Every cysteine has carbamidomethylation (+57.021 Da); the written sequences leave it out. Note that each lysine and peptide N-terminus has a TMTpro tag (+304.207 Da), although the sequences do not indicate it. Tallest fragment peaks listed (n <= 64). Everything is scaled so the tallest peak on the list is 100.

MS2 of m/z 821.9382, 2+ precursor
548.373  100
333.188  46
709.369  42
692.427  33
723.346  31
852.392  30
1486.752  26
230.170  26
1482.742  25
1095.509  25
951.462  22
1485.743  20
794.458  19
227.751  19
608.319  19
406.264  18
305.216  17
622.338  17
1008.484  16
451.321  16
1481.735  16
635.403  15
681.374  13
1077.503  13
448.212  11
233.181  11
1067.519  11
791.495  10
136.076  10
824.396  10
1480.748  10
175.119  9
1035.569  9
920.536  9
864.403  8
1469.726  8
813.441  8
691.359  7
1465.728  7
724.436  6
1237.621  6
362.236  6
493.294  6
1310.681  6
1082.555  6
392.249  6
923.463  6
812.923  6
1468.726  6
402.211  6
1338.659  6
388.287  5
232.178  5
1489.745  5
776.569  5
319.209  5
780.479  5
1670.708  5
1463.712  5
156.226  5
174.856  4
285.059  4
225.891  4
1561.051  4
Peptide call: TSDDEVGSPK - 90%
PTMs: only the fixed ones
Chemical formula: C57[13C]14H117N13[15N]4O26
Theoretical neutral mass: 1641.8707 Da
Share of listed intensity explained: 48%
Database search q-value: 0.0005
Protein's organism: Homo sapiens
Residues whose order the peaks leave open: none
Peak identities:
intact tag: 305.216
b1: 406.264
y1: 451.321
b2: 493.294
y2: 548.373
b3: 608.319
y3: 635.403
y4: 692.427
b4: 723.346
y5: 791.495
parent-NH3^2: 813.441
a5: 824.396
b5: 852.392
y6: 920.536
a6: 923.463
b6: 951.462
b7: 1008.484
y7: 1035.569
a8: 1067.519
b8-H2O: 1077.503
b8: 1095.509
y9: 1237.621

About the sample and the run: Sample organism: Homo sapiens. Peptides were generated by digestion with trypsin. Dissociation method: HCD.